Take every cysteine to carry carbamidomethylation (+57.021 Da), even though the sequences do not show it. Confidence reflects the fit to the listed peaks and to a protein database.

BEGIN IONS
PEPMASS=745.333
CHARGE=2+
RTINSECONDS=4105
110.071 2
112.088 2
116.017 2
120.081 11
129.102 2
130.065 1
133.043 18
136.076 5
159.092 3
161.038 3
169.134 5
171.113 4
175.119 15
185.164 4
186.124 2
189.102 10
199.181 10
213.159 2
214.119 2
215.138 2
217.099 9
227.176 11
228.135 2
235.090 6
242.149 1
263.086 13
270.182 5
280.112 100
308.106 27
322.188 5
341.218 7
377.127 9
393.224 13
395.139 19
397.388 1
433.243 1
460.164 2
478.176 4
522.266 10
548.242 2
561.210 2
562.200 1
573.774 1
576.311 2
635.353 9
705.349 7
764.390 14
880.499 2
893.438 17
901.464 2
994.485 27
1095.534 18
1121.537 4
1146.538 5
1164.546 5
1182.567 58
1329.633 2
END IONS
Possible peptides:
* CFSTTEEIEAFR | 99%
PTMs: only the fixed ones
Chemical formula: C64H96N16O23S
Explained intensity: 72%
Source protein: Glutamate--tRNA ligase 2 (gltX2, A1B8E0)
Taxon: Paracoccus denitrificans
Neutral mass: 1488.651 Da
Matched peaks:
m/z 112.088: immonium R-NH3
m/z 120.081: immonium F
m/z 133.043: a(1)
m/z 175.119: y(1)
m/z 280.112: a(2)
m/z 308.106: b(2)
m/z 322.188: y(2)
m/z 377.127: b(3)-H2O
m/z 393.224: y(3)
m/z 395.139: b(3)
m/z 478.176: b(4)-H2O
m/z 522.266: y(4)
m/z 635.353: y(5)
m/z 764.390: y(6)
m/z 893.438: y(7)
m/z 994.485: y(8)
m/z 1095.534: y(9)
m/z 1164.546: y(10)-H2O
m/z 1182.567: y(10)
m/z 1329.633: y(11)

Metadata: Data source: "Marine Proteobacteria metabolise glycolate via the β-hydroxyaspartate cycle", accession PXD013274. The sample analysed here came from Paracoccus denitrificans PD1222. The sample: strain: PD1222; material: cells; time: mid-exponential phase; extract: SDS lysate, tryptic peptides (SP3). The sample was digested using trypsin. Analysis was carried out on Q Exactive.